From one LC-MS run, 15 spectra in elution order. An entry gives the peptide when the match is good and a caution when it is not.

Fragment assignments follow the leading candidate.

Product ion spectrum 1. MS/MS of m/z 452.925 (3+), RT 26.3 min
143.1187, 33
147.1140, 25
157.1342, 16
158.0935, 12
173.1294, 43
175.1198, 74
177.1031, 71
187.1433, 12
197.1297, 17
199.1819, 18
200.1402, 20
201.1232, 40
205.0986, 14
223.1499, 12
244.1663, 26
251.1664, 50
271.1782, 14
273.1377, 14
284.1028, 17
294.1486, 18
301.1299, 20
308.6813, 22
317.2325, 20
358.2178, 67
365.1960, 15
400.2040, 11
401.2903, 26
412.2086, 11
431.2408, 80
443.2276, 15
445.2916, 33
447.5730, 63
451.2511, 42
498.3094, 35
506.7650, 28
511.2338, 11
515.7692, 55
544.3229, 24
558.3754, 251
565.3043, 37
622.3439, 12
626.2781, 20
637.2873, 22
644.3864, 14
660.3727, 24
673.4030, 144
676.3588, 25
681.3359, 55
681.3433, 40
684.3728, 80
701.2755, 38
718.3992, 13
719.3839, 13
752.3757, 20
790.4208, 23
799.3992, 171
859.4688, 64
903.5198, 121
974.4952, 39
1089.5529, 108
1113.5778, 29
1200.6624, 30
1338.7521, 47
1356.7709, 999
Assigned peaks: 1356.7709 prec | 558.3754 y4 | 799.3992 b7 | 673.4030 y5 | 684.3728 b6 | 175.1198 y1 | 859.4688 y7 | 974.4952 y8 | 498.3094 b4 | 445.2916 y3 | 1113.5778 y9-NH3 | 317.2325 y2 | 199.1819 a2 | 271.1782 y4-NH3 2+ | 622.3439 y10 2+ | 223.1499 y3 2+ | 158.0935 y1-NH3 | 400.2040 b7 2+
Putative peptide: LLRDADDLQK(+14.02)R
P(correct): 90%
Alternative assignments: none
Mods: methylation on K10
Source protein: Apolipoprotein E (APOE, P02649)
Location: 166-176

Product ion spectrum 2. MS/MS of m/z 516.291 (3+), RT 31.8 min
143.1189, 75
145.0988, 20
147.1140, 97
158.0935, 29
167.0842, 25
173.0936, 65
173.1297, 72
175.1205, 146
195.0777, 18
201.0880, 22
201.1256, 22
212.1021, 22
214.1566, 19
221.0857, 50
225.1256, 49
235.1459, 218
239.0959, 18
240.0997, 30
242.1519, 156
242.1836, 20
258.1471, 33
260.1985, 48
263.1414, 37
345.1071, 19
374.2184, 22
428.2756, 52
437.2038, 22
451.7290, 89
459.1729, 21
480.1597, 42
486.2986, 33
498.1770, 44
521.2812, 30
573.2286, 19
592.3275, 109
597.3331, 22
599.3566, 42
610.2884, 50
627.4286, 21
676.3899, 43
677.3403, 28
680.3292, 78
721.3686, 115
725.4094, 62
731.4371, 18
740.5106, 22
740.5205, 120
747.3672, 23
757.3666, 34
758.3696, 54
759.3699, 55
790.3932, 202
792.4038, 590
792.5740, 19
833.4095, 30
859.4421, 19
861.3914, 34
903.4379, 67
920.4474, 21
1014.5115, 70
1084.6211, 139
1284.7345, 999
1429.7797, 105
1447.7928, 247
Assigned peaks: 1284.7345 y11 | 1447.7928 y12 | 235.1459 a2 | 175.1205 y1 | 1084.6211 y9 | 1429.7797 y12-H2O | 173.1297 internal SL-CO | 428.2756 y7 2+ | 599.3566 y10 2+ | 263.1414 b2 | 158.0935 y1-NH3 | 201.1256 internal SL | 740.5106 y6 | 920.4474 b8 | 627.4286 y5 | 345.1071 internal NDD | 214.1566 internal AK(+14.02)
Putative peptide: VYSLNDDLK(+14.02)PAK(+14.02)R
P(correct): 85%
Alternative assignments: none
Mods: methylation on K9 and methylation on K12
Source protein: Complement C5 (C5, P01031)
Location: 145-157

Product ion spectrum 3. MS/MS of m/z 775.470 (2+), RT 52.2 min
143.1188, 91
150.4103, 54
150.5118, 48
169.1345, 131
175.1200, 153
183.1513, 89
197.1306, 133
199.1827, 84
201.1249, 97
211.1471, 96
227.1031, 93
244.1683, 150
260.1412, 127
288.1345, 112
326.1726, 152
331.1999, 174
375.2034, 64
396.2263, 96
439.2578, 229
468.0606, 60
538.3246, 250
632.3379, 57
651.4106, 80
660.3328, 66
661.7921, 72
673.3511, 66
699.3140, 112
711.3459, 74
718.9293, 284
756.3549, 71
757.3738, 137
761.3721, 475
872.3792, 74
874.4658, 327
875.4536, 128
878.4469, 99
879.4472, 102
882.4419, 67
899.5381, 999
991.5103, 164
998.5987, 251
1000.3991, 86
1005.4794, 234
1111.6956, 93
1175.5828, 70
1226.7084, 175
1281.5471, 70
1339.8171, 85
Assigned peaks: 899.5381 y7 | 718.9293 y12 2+ | 998.5987 y8 | 538.3246 internal PLDLV | 439.2578 b4 | 1226.7084 y10 | 175.1200 y1 | 326.1726 internal PLD | 211.1471 b2 | 1111.6956 y9 | 183.1513 a2 | 1339.8171 y11 | 651.4106 b6
Putative peptide: IPLDLVPKTEIK(+27.99)R
P(correct): 55%
Alternative assignments: IPLDLVPK(+27.99)TEIKR (30%)
Source protein: Complement C5 (C5, P01031)
Location: 963-975

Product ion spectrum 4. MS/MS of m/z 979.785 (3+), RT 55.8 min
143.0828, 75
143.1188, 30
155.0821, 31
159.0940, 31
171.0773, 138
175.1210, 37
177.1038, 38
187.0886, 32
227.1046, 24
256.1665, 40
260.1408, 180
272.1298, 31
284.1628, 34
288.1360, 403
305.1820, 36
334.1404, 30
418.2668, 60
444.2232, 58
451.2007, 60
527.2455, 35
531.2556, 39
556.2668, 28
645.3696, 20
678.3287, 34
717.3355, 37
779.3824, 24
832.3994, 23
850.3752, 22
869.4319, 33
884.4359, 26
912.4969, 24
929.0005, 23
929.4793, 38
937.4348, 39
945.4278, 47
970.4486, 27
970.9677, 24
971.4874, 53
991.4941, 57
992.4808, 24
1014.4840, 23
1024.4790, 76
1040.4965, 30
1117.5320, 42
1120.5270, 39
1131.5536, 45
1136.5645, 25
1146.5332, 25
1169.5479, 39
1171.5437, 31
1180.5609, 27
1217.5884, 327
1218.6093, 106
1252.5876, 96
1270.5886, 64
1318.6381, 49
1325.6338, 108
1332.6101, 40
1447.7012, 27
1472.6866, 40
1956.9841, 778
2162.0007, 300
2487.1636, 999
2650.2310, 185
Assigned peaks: 2487.1636 y21 | 288.1360 b2 | 1217.5884 y11 | 2162.0007 y18 | 2650.2310 y22 | 260.1408 a2 | 451.2007 b3 | 418.2668 y4 | 991.4941 y9 | 1318.6381 y12 | 1472.6866 b11-H2O | 1120.5270 y10 | 305.1820 y3 | 159.0940 imm W | 227.1046 internal PE
Putative peptide: TWYPEVPK(+14.02)C(+57.02)EWETPEGC(+57.02)EQVLTGK
P(correct): 30%
Alternative assignments: TWYPEVPKC(+57.02)E(+14.02)WETPEGC(+57.02)EQVLTGK (5%)

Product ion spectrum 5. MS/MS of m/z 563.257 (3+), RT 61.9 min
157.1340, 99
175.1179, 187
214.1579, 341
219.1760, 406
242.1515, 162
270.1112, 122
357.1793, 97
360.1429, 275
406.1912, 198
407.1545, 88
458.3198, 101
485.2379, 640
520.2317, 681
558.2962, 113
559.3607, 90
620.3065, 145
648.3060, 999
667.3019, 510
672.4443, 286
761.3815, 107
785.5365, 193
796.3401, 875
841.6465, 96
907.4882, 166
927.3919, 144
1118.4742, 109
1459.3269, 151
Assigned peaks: 648.3060 b5 | 796.3401 y6 | 520.2317 y4 | 485.2379 b4 | 667.3019 y5 | 214.1579 a2 | 406.1912 y3 | 175.1179 y1 | 242.1515 b2 | 620.3065 a5 | 927.3919 y7 | 761.3815 b6 | 357.1793 b3
Putative peptide: (+57.02)-ALDQYLMEFNAC(+57.02)R
P(correct): 75%
Alternative assignments: none

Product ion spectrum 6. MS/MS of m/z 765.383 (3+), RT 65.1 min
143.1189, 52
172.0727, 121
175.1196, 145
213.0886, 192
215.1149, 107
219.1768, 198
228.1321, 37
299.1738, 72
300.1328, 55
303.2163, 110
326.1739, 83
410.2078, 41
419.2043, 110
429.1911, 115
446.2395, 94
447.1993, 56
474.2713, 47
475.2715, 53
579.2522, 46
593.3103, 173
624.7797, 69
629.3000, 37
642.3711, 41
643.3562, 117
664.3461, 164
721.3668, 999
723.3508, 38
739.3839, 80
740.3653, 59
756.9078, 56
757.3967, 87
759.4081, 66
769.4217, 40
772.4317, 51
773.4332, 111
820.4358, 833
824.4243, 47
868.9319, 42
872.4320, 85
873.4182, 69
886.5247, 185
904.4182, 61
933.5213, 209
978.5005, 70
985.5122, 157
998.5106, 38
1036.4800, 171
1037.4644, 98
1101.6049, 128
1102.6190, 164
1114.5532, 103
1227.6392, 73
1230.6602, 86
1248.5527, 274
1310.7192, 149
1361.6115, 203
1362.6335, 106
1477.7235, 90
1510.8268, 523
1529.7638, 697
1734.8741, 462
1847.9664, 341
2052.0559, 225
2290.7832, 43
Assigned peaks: 1734.8741 y16 | 1847.9664 y17 | 2052.0559 y19 | 985.5122 y9 | 175.1196 y1 | 172.0727 b3 | 643.3562 y6 | 429.1911 b6-H2O | 303.2163 y2 | 419.2043 a6 | 1114.5532 y10 | 1477.7235 y13 | 757.3967 y7 | 872.4320 y8 | 1227.6392 y11 | 740.3653 y7-NH3 | 447.1993 b6 | 300.1328 b5 | 475.2715 y4 | 824.4243 y15 2+ | 629.3000 b8-H2O
Putative peptide: GGGAGFISGLSYLELDNPAGN(+0.98)KR
P(correct): 95%
Alternative assignments: none
Mods: deamidation on N21
Source protein: Complement component C7 (C7, P10643)
Location: 379-401

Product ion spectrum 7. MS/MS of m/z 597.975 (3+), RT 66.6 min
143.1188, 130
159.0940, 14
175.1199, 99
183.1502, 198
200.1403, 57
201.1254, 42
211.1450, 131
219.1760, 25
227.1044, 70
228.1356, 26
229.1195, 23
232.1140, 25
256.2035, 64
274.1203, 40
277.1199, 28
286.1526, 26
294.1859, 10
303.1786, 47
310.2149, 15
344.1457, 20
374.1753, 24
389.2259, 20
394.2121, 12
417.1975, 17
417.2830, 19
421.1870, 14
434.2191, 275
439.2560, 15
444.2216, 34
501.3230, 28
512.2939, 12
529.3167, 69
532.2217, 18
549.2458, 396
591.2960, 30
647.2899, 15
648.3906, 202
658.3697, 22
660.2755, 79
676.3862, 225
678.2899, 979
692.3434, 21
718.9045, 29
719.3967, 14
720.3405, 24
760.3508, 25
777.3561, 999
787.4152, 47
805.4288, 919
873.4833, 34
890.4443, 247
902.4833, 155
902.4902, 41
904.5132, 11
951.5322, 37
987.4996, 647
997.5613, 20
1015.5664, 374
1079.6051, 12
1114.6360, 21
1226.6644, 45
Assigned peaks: 777.3561 y6 | 678.2899 y5 | 805.4288 b6 | 987.4996 y8 | 549.2458 y4 | 1015.5664 b8 | 434.2191 y3 | 890.4443 y7 | 676.3862 b5 | 648.3906 a5 | 183.1502 internal PL-CO | 902.4833 b7 | 211.1450 internal PL | 175.1199 y1 | 660.2755 y5-H2O | 227.1044 internal EP | 529.3167 b4 | 256.2035 b2 | 787.4152 b6-H2O | 303.1786 y2 | 201.1254 internal VE-CO | 274.1203 internal SW | 277.1199 internal FE | 501.3230 a4 | 286.1526 y2-NH3 | 760.3508 y12-NH3 2+ | 374.1753 internal FEP | 229.1195 internal VE | 658.3697 b5-H2O | 1114.6360 b9 | 344.1457 internal VED | 997.5613 b8-H2O | 532.2217 y4-NH3 | 417.1975 y3-NH3 | 310.2149 internal PLV | 439.2560 internal EPLV | 421.1870 internal SWF | 159.0940 imm W | 512.2939 b4-NH3 | 394.2121 b6-H2O 2+
Putative peptide: LK(+14.02)SWFEPLVEDMQR
P(correct): 85%
Alternative assignments: none
Mods: methylation on K2
Source protein: Apolipoprotein E (APOE, P02649)
Location: 279-292

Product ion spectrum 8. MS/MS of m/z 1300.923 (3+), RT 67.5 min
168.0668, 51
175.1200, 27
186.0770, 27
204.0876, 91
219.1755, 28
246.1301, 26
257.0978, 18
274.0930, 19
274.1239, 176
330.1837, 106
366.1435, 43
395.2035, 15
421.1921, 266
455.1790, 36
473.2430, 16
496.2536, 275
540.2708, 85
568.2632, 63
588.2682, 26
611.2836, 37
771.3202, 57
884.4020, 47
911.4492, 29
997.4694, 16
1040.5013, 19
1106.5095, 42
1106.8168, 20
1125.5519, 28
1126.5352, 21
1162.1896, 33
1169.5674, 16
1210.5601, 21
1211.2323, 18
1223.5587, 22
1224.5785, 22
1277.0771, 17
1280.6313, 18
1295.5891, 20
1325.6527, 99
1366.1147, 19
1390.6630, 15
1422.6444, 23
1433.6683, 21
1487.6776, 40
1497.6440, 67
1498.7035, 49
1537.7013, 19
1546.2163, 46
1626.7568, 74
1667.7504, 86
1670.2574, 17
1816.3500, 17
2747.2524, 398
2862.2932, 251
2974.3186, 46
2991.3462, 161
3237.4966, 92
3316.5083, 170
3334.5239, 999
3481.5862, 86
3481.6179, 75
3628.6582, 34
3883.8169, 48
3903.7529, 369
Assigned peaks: 2747.2524 y25 | 496.2536 y4 | 421.1921 b3 | 274.1239 b2 | 3316.5083 y30-NH3 | 1325.6527 y11 | 540.2708 a4 | 1626.7568 y14 | 568.2632 b4 | 771.3202 y6 | 884.4020 y7 | 611.2836 y5 | 455.1790 internal C(+57.02)FF | 911.4492 b7 | 1125.5519 y9 | 175.1200 y1 | 246.1301 a2 | 1422.6444 y26-NH3 2+ | 1224.5785 y22-H2O 2+ | 1040.5013 b8 | 1277.0771 y23 2+ | 473.2430 internal PFVE | 997.4694 y8 | 395.2035 y3
Putative peptide: LC(+57.02)FFPFVENGHSESSGQTHLEGDTVQIIC(+57.02)N(+0.98)TGYR
P(correct): 99%
Alternative assignments: none
Mods: carbamidomethylation on C2, carbamidomethylation on C29 and deamidation on N30

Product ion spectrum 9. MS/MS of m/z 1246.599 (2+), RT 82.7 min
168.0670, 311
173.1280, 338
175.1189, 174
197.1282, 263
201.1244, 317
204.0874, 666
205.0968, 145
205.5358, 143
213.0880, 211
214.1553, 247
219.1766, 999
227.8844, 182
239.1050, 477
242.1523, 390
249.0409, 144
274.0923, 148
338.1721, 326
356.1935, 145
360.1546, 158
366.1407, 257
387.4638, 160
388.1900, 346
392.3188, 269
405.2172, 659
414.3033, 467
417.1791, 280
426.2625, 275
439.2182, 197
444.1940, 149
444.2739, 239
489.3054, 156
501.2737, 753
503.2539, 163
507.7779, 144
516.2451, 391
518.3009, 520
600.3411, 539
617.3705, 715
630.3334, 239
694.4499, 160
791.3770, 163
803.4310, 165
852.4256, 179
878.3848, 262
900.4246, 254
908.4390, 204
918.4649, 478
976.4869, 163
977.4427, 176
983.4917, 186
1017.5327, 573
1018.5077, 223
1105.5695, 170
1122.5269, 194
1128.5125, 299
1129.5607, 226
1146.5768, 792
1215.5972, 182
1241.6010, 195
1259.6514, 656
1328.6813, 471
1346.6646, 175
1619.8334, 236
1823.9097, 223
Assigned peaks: 1146.5768 b10 | 501.2737 b4-NH3 | 617.3705 b5 | 405.2172 b3 | 1259.6514 b11 | 1017.5327 b9 | 600.3411 b5-NH3 | 518.3009 b4 | 918.4649 b8 | 239.1050 y2 | 1328.6813 b12-H2O | 242.1523 b2 | 388.1900 b3-NH3 | 173.1280 internal IS-CO | 338.1721 y3 | 201.1244 internal IS | 1128.5125 y10-H2O | 214.1553 a2 | 1619.8334 b14 | 1129.5607 b10-NH3 | 439.2182 y4 | 803.4310 b7 | 205.0968 internal GF
Putative peptide: QLYLVGEDVEISC(+57.02)LTGFETVGY
P(correct): 99%
Alternative assignments: none
Mods: carbamidomethylation on C13
Source protein: Complement component C6 (C6, P13671)
Location: 660-681

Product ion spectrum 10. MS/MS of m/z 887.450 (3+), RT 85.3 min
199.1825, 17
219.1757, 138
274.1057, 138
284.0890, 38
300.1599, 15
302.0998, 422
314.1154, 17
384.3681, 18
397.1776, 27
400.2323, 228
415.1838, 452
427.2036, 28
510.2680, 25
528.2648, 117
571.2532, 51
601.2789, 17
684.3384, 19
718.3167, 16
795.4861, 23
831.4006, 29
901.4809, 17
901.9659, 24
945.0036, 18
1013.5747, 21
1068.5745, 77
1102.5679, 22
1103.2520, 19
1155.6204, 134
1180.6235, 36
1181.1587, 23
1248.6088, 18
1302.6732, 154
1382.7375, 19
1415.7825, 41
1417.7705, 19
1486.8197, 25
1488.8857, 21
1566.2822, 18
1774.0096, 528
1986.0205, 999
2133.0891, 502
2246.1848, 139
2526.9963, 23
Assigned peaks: 1986.0205 y19 | 2133.0891 y20 | 415.1838 b3 | 302.0998 b2 | 400.2323 y4 | 1302.6732 y13 | 2246.1848 y21 | 274.1057 a2 | 1155.6204 y12 | 528.2648 b4 | 1068.5745 y11 | 571.2532 internal PSWEA | 1415.7825 y14 | 284.0890 b2-H2O | 397.1776 b3-H2O | 510.2680 b4-H2O | 1486.8197 y15 | 795.4861 y8 | 684.3384 internal PSWEAL | 945.0036 y18 2+ | 901.4809 y17 2+
Putative peptide: (+57.02)-DELLFPSWEALFSGSEGPLKPGAR
P(correct): 55%
Alternative assignments: DE(+57.02)LLFPSWEALFSGSEGPLKPGAR (10%); D(+57.02)ELLFPSWEALFSGSEGPLKPGAR (5%)

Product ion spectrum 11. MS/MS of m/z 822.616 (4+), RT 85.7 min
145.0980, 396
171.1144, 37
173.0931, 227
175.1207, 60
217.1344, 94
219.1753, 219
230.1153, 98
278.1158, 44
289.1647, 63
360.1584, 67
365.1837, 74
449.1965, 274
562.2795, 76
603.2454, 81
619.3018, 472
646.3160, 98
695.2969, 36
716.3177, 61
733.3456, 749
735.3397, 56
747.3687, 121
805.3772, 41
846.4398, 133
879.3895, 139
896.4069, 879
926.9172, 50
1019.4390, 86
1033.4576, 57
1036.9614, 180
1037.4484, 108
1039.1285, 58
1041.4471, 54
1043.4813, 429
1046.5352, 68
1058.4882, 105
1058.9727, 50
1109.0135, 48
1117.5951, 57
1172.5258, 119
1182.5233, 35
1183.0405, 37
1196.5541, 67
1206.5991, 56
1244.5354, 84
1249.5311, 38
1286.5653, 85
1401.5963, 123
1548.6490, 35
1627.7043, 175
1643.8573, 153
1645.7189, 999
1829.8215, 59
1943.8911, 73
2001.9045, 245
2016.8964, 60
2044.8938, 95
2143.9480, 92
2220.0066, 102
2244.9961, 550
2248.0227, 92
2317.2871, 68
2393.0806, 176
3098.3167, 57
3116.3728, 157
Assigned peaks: 1645.7189 y13 | 896.4069 y7 | 733.3456 y6 | 2244.9961 b21 | 619.3018 y5 | 1043.4813 y8 | 145.0980 a2 | 449.1965 y3 | 2001.9045 b19 | 173.0931 b2 | 1627.7043 y13-H2O | 879.3895 y7-NH3 | 1401.5963 y11 | 1172.5258 y9 | 230.1153 b3 | 1286.5653 y10 | 1244.5354 b12 | 603.2454 internal PFDNE | 562.2795 y4 | 360.1584 internal PFD | 289.1647 y2 | 716.3177 y6-NH3 | 175.1207 y1 | 278.1158 internal YN | 1249.5311 y21 2+ | 171.1144 internal GI
Putative peptide: TAGYGINILGMDPLSTPFDNEFYNGLC(+57.02)NR plus a calcium ion in place of two protons (+37.947 Da), site not determined
P(correct): 90%
Alternative assignments: none
Source protein: Complement component C9 (C9, P02748)
Location: 155-183

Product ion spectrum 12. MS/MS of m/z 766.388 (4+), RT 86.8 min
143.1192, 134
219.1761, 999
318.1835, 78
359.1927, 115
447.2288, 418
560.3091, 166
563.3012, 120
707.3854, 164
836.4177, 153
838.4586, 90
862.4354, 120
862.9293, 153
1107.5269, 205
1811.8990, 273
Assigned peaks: 447.2288 b3 | 1107.5269 y8 | 560.3091 b4 | 707.3854 b5 | 836.4177 b6 | 862.9293 y14 2+ M+1 | 143.1192 a1 | 862.4354 y14 2+ | 359.1927 y3 | 318.1835 b2
Putative peptide: (+57.02)-IFELFEVGFLSPATFTVYEYHRPDK
P(correct): 40%
Alternative assignments: none

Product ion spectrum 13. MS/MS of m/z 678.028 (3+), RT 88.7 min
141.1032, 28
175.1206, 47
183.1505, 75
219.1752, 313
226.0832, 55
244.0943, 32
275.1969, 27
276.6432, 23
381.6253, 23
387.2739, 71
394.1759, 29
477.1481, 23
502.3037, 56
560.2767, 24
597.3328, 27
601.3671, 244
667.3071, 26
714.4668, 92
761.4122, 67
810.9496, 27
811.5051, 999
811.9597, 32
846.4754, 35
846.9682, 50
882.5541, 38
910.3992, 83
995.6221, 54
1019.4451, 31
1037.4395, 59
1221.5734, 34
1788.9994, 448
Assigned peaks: 811.5051 y7 | 1788.9994 y16 | 601.3671 y5 | 387.2739 y3 | 761.4122 y13 2+ | 1037.4395 b9 | 502.3037 y4 | 226.0832 b2-H2O | 995.6221 y9 | 175.1206 y1 | 882.5541 y8 | 846.4754 y15 2+ | 1221.5734 b11 | 244.0943 b2 | 1019.4451 b9-H2O | 394.1759 b4-H2O | 810.9496 y14 2+
Putative peptide: ENPAVIDFELAPIVDLVR with a sodium ion in place of a proton (+21.982 Da) (unlocalised)
P(correct): 90%
Alternative assignments: none
Source protein: Complement component C6 (C6, P13671)
Location: 478-495

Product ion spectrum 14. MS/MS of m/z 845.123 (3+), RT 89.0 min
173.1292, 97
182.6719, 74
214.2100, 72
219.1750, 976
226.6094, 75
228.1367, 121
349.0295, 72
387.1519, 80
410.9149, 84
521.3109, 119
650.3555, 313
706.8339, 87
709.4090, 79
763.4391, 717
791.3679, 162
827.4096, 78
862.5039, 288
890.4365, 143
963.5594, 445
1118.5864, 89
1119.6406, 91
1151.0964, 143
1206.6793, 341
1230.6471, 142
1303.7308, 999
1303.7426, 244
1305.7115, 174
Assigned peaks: 1303.7308 y12 | 763.4391 y6 | 963.5594 y8 | 1206.6793 y11 | 650.3555 y5 | 862.5039 y7 | 791.3679 b8 | 890.4365 b9 | 1230.6471 b12 | 228.1367 internal LN | 521.3109 y4 | 1119.6406 y10 | 387.1519 b4
Putative peptide: VDDGVASFVLNLPSGVTVLEFNVK(+14.02)
P(correct): 30%
Alternative assignments: none

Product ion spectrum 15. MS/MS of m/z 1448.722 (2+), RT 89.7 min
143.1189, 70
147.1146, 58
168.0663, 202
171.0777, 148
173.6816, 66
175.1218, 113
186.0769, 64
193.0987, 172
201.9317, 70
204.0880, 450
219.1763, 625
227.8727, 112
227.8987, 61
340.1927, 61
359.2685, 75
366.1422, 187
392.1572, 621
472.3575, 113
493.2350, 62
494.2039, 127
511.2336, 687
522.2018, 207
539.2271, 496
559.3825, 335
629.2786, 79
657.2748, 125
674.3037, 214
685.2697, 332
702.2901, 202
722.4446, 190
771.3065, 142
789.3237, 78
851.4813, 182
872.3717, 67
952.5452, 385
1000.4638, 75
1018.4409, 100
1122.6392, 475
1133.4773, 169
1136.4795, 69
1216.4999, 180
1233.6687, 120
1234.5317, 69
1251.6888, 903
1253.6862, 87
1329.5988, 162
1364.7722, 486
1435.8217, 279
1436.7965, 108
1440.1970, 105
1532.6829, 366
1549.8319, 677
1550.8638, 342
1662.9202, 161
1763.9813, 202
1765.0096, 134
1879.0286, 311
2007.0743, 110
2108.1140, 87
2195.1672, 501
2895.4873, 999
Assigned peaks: 1251.6888 y11 | 511.2336 a5 | 1549.8319 y14 | 392.1572 b4 | 2195.1672 y20 | 539.2271 b5 | 1364.7722 y12 | 1122.6392 y10 | 952.5452 y8 | 1532.6829 b14 | 559.3825 y5 | 1879.0286 y17 | 1435.8217 y13 | 1763.9813 y16 | 702.2901 b6 | 722.4446 y6 | 851.4813 y7 | 1216.4999 b11-H2O | 193.0987 a1 | 1329.5988 b12-H2O | 1662.9202 y15 | 771.3065 b7-H2O | 1233.6687 y11-H2O | 472.3575 y4 | 2007.0743 y18 | 1440.1970 prec-NH3 2+ | 1018.4409 b9 | 2108.1140 y19 | 789.3237 b7 | 359.2685 y3 | 872.3717 b8-H2O | 493.2350 internal EYSL | 147.1146 y1
Putative peptide: (+57.02)-YGGGFYSTQDTINAIEGLTEYSLLVK
P(correct): 70%
Alternative assignments: none

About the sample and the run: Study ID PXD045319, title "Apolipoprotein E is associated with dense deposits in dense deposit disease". Organism: Homo sapiens. Sample conditions: material: laser-microdissected glomeruli (FFPE kidney biopsy); clinical group: dense deposit disease. Protein digestion was performed with trypsin.